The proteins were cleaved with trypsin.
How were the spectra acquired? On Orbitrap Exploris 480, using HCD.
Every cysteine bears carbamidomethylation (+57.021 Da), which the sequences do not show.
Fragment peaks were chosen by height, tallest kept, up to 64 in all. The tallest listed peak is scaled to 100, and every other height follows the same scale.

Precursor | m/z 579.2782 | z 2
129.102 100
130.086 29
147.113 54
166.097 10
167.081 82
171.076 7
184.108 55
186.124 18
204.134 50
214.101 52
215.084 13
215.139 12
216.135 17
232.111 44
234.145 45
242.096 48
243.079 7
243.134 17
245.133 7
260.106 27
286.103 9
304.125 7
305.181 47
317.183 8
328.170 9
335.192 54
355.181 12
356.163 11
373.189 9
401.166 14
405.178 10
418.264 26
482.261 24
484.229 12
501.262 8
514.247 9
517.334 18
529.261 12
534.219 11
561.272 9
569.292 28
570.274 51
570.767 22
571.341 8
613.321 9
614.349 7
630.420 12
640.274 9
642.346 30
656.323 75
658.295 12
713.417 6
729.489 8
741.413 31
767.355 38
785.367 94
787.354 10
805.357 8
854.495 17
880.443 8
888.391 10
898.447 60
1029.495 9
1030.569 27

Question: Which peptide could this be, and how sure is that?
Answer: QMIESSFTSK (0.99)

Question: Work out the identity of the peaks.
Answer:
y1-H2O 129.102
y1-NH3 130.086
y1 147.113
int IE-CO 215.139
y2-H2O 216.135
a2 232.111
y2 234.145
b2-H2O 242.096
b2-NH3 243.079
int IE 243.134
int MI 245.133
b2 260.106
y3-H2O 317.183
y3 335.192
b3-H2O 355.181
b3-NH3 356.163
b3 373.189
y4 482.261
y5 569.292
precursor-H2O++ 570.274
precursor-NH3++ 570.767
y6 656.323
y7-H2O 767.355
y7 785.367
b7-H2O 805.357
y8-H2O 880.443
y8 898.447
y9 1029.495
Probable second peptide in the scan: KGDEVIVLTGK (2+, m/z 579.84): b2 186.124, y2 204.134, y3 305.181, y4 418.264, y5 517.334, b5 529.261, y6 630.420, b6 642.346, y7 729.489, b7 741.413, b8 854.495